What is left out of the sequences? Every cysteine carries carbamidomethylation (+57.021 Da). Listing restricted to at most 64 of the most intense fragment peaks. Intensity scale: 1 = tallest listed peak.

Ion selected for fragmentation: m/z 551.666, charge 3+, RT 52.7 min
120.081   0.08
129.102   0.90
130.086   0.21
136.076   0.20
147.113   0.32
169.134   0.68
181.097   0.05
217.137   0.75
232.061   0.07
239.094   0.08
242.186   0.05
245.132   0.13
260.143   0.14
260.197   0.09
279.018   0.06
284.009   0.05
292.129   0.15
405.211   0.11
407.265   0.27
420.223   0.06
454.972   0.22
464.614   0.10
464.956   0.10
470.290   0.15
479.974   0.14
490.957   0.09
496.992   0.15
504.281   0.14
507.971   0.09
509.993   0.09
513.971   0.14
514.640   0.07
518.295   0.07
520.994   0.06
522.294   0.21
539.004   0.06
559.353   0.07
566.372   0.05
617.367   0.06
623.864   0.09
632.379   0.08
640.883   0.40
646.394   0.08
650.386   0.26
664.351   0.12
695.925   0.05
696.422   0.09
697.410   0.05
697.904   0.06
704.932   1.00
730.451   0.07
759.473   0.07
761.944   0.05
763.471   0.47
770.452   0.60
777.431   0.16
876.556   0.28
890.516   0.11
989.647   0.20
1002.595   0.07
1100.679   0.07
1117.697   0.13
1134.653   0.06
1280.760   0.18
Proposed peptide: IMKYQLLLKDFLK
Conf.: very high, 99%
Modifications: none | Neutral mass: 1651.976 Da | Residues the ladder does not order: none
Peak identities:
y1	147.113
y2	260.197
y3	407.265
y4	522.294
y5	650.386
y6	763.471
y7	876.556
y8	989.647
y9	1117.697
y9(2+)	559.353
y10	1280.760
y10(2+)	640.883
y11(2+)	704.932
y11(3+)	470.290
y12(2+)	770.452
y12(3+)	513.971
b2	245.132
b5	664.351
b6	777.431
b7	890.516
b10(2+)	623.864
y1-18	129.102
y1-17	130.086
y2-18	242.186
y4-18	504.281
y5-18	632.379
y9-17	1100.679
y11-18(2+)	695.925
y11-17(2+)	696.422
y12-17(2+)	761.944
a2	217.137
int(MK)	260.143
int(YQ)	292.129
int(YQL)	405.211
int(KYQ)	420.223
int(YQLL)	518.295
Imm-F	120.081
Imm-Y	136.076

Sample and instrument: Sample: Homo sapiens. The enzyme used for digestion was trypsin. Fragment ions were generated by HCD.